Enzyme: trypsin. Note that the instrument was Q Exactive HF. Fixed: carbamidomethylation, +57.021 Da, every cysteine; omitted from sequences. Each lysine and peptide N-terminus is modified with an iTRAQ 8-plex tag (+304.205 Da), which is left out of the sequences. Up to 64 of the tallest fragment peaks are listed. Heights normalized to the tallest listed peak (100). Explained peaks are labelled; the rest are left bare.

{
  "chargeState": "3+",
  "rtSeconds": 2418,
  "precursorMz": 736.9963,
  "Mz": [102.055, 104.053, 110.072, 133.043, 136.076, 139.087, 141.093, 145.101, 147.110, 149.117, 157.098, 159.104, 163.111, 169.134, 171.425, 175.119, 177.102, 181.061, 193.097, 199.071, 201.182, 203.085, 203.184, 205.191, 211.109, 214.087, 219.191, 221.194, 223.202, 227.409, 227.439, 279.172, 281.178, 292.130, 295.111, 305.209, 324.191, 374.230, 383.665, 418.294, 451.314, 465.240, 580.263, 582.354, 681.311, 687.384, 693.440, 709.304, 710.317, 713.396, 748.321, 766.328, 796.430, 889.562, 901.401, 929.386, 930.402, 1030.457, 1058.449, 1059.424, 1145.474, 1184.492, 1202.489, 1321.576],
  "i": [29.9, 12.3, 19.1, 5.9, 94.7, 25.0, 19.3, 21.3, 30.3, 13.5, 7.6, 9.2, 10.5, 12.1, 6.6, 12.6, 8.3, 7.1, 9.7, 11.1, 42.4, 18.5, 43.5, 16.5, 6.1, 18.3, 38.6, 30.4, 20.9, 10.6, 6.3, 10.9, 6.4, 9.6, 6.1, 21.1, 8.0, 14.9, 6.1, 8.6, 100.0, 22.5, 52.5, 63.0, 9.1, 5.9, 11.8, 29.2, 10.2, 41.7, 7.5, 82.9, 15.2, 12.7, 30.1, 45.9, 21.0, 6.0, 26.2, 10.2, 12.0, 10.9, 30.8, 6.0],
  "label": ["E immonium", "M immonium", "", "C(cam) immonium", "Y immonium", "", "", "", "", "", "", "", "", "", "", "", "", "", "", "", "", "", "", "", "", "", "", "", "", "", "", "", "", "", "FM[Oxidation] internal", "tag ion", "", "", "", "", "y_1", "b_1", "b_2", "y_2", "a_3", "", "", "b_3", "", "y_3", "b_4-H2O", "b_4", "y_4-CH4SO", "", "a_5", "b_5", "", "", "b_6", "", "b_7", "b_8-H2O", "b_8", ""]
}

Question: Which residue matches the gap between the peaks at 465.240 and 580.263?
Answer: The gap amounts to 115.023; the matching residue is aspartate (D) at residue mass 115.027.

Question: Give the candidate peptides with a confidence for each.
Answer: CDEGYESGFM[Oxidation]MMK
Match probability: 98%